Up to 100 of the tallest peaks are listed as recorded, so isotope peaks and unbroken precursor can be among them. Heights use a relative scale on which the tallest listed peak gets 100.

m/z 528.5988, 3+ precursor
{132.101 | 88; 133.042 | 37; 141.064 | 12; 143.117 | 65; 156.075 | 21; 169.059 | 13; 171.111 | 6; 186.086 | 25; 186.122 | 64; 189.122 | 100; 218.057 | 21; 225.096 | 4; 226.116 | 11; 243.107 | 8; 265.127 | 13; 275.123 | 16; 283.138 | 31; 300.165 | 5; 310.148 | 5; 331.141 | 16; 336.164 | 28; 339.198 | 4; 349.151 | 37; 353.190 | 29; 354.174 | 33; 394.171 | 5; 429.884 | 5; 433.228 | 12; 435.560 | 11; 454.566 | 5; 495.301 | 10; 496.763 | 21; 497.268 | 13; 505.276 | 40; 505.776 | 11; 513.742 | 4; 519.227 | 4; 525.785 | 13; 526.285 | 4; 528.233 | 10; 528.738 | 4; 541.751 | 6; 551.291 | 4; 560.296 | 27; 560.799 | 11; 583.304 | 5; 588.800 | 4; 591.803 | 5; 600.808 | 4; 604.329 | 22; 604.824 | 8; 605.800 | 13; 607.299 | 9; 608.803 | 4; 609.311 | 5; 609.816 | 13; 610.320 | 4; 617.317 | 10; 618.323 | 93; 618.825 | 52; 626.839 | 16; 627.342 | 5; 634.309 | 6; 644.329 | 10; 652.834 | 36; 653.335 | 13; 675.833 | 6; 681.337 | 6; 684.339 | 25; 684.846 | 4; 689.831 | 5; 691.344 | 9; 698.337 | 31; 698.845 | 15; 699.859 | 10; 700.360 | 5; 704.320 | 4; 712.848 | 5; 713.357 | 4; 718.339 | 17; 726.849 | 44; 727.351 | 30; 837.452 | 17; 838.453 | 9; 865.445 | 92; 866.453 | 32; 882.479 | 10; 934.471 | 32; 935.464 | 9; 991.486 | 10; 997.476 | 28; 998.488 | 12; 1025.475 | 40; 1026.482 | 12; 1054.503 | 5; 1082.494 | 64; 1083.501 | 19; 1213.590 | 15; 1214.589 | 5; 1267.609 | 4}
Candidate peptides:
  ANGKPQIRSGPEC(+57.02)GL (confidence 0.99)
Calculated mass: 1582.7886 Da | Precursor error: -8.8 ppm | Share of listed intensity explained: 51% | Taxon: Mus musculus | Precursor neutral mass: 1582.775 Da
Annotated peaks:
| m/z | ion |
|---|---|
| 132.101 | y1+ |
| 189.122 | y2+ |
| 349.151 | y3+ |
| 1213.590 | y11+ |
| 607.299 | y11++ |
| 699.859 | y13++ |
| 186.086 | b2+ |
| 243.107 | b3+ |
| 505.276 | b10++ |
| 618.323 | b12++ |
| 698.337 | b13++ |
| 726.849 | b14++ |
| 171.111 | y2-H2O+ |
| 331.141 | y3-H2O+ |
| 691.344 | y13-NH3++ |
| 169.059 | b2-NH3+ |
| 225.096 | b3-H2O+ |
| 353.190 | b4-H2O+ |
| 354.174 | b4-NH3+ |
| 226.116 | b5-NH3++ |
| 496.763 | b10-NH3++ |
| 609.816 | b12-NH3++ |
| 689.831 | b13-NH3++ |
| 718.339 | b14-NH3++ |
| 186.122 | internal-GK |
| 218.057 | internal-C(+57.02)G |
| 300.165 | internal-NGK |
| 339.198 | internal-PQI |
| 495.301 | internal-PQIR |
| 133.042 | immonium C(cam) |
| 497.268 | b10-NH3++ M+1 |
| 505.776 | b10++ M+1 |
| 610.320 | b12-NH3++ M+1 |
| 618.825 | b12++ M+1 |
| 698.845 | b13++ M+1 |
| 700.360 | y13++ M+1 |
| 727.351 | b14++ M+1 |
| 1214.589 | y11+ M+1 |

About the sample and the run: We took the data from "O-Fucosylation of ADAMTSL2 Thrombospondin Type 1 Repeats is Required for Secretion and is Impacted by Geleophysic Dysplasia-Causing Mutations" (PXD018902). Taxonomy: Mus musculus. The sample: strain: HEK293T (expression host); material: purified recombinant ADAMTSL2-Myc-6xHis protein. Cleavage enzyme: chymotrypsin. The spectra come from Q Exactive, and fragmentation was by HCD.